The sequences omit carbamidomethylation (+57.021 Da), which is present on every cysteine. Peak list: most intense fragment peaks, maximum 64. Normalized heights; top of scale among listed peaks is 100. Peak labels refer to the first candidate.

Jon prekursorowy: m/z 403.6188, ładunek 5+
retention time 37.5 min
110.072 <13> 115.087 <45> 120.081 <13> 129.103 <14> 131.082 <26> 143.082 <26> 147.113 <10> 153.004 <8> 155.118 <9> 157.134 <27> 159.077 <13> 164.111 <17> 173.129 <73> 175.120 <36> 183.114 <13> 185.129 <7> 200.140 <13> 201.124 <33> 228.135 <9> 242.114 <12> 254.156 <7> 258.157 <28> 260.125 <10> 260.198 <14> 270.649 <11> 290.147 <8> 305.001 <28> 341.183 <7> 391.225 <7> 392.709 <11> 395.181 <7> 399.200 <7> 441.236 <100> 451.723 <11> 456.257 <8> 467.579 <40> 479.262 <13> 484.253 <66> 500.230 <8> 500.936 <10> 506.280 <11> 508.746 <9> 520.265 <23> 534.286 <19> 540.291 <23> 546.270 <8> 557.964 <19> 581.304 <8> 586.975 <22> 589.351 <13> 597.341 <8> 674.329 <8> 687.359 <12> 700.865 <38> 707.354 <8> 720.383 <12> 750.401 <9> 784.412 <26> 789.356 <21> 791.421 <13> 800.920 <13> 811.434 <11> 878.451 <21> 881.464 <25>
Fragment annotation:
y1 +R 175.120
y2 +D 290.147
y4 +HL 540.291
y4²⁺ 270.649
y5 +F 687.359
y6 +P 784.412
y6²⁺ 392.709
y7 +P 881.464
y7²⁺ 441.236
y11²⁺ 700.865
y11³⁺ 467.579
y12²⁺ +V 750.401
y13²⁺ +T 800.920
y13³⁺ 534.286
y14³⁺ +A 557.964
y15³⁺ +S 586.975
b2 +AA 143.082
a2 115.087
internal SA-CO 131.082
internal AL-CO 157.134
internal SA 159.077
internal LS-CO 173.129
internal LS-H2O 183.114
internal AL 185.129
internal LS 201.124
internal SAT-H2O 242.114
internal SAT 260.125
internal PRHE 520.265
internal PPFHLD 707.354
immonium H 110.072
immonium F 120.081
Match: AALSATVPRHEPPFHLDR 99%
Chemical formula: C90H140N28O25
Monoisotopic mass: 2013.0544 Da
Bonds covered: 12 of 17
From protein: Epithelial sodium channel subunit delta (SCNN1D, P51172)

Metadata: Derived from Homo sapiens. Proteins were proteolysed with trypsin. The technique used to fragment the peptides was HCD.